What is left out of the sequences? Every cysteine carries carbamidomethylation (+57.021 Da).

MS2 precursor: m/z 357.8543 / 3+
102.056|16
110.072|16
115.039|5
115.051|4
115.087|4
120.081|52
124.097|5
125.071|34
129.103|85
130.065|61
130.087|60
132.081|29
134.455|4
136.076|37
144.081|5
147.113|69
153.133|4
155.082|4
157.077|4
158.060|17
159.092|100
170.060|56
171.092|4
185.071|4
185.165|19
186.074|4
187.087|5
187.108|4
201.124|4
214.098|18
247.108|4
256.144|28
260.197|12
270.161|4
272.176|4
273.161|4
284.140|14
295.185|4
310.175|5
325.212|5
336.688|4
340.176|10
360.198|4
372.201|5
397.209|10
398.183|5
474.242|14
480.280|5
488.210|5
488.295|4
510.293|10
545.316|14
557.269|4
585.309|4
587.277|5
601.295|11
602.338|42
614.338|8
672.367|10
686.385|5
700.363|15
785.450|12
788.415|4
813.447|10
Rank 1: PWWGGGGRAK
Match probability: 99%
Monoisotopic mass: 1070.5410 Da
Precursor mass error: +0.1 ppm
Bond coverage: 5 of 9
Residues whose order the peaks leave open: P1-W2, G6-A9
Peak identities:
y1-H2O: 129.103
y1-NH3: 130.087
y1: 147.113
immonium W: 159.092
y2-NH3: 201.124
a2: 256.144
y6²⁺: 273.161
b2: 284.140
y5: 488.295
y6: 545.316
y7-NH3: 585.309
y7: 602.338
y8: 788.415

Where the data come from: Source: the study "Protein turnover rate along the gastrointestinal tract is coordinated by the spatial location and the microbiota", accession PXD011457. Organism(s): Mus musculus. The sample: fraction: SAX fraction pH 3. Cleaved with trypsin. Peptides were fragmented with HCD.